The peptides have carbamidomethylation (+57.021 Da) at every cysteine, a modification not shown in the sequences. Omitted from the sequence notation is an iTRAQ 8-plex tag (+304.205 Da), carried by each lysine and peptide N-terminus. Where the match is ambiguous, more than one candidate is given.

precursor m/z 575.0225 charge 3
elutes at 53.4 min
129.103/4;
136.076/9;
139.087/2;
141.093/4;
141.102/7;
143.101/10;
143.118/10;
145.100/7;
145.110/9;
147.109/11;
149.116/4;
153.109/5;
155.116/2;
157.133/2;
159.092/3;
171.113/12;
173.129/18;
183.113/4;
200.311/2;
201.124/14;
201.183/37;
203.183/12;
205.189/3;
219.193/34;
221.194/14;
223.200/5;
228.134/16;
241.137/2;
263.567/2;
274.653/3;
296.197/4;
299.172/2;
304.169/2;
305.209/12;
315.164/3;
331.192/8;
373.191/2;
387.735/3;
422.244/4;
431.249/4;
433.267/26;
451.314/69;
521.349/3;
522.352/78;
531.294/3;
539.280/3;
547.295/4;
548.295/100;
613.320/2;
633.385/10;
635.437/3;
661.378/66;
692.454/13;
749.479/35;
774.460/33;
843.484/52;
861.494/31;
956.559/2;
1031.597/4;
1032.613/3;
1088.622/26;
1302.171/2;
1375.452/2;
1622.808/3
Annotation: 451.31 [y1], 522.35 [y2], 635.44 [y3], 692.45 [y4], 749.48 [y5], 433.27 [b1], 548.30 [b2], 661.38 [b3], 774.46 [b4], 861.49 [b5], 1031.60 [b7], 1088.62 [b8], 843.48 [b5-H2O], 956.56 [b6-H2O], 633.39 [a3], 143.12 [int(LG-CO)], 171.11 [int(LG)], 173.13 [int(LS-CO)], 183.11 [int(LS-H2O)], 201.12 [int(LS)], 228.13 [int(LGG)], 299.17 [int(GGLA)], 315.16 [int(SLGG)], 305.21 [intact tag]
Candidate: QDLLSLGGLAK (prob. 99%)
Modified residues: only the fixed ones
Error: -2.6 ppm
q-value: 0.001

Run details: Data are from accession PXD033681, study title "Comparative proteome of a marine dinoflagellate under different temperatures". Sample from Prorocentrum donghaiense. Conditions of this sample: material: cells; medium: K medium in filtered seawater (30 psu); itraq mix: 19, 22, 25 and 28 °C, two biological replicates each. Enzyme: trypsin. Tandem mass spectra were obtained on Q Exactive by means of HCD fragmentation.